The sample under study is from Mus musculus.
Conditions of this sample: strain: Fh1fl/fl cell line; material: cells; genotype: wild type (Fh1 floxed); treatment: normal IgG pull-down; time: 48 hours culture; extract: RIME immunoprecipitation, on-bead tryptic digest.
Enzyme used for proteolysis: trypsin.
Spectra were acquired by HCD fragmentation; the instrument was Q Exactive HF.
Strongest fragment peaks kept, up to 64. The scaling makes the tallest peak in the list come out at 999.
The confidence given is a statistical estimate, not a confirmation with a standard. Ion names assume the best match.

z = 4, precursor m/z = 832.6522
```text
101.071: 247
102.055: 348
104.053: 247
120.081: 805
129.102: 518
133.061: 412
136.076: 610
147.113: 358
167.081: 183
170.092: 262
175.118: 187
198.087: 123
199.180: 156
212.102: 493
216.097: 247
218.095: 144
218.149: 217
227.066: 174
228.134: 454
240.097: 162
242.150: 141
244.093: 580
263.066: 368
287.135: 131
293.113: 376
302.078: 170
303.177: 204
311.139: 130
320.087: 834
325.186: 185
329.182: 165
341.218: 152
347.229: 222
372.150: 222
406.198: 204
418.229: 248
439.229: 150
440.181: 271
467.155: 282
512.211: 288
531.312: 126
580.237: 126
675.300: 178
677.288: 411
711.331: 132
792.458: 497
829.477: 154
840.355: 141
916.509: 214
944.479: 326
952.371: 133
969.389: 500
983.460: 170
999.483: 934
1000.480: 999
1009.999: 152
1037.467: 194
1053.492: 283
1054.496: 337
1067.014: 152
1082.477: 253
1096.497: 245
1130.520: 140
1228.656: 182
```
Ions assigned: 120.081 [imm(F)], 136.076 [imm(Y)], 244.093 [b2], 129.102 [y1-H2O], 969.389 [b8], 792.458 [y7], 677.288 [b6], 147.113 [y1], 102.055 [imm(E)], 944.479 [y16++], 512.211 [b5-H2O], 440.181 [int. FYE], 1082.477 [b9], 101.071 [imm(Q)], 104.053 [imm(M)], 216.097 [a2], 372.150 [b3], 347.229 [y3], 406.198 [int. YEI], 325.186 [int. PNL], 227.066 [b2-NH3], 329.182 [int. IQS], 1009.999 [y17++], 341.218 [int. ILN], 1067.014 [y18++], 439.229 [int. PNLN], 840.355 [b7], 952.371 [b8-NH3], 287.135 [int. QSA]
Sequence: DQQSAFYEILNMPNLNEEQRN[Deamidated]GFIQSLK (0.65) or DQQSAFYEILNMPN[Deamidated]LNEEQRNGFIQSLK (0.10) or DQQSAFYEILNMPNLN[Deamidated]EEQRNGFIQSLK (0.10)
The fragments leave the site open.
Observed mass: 3326.580 Da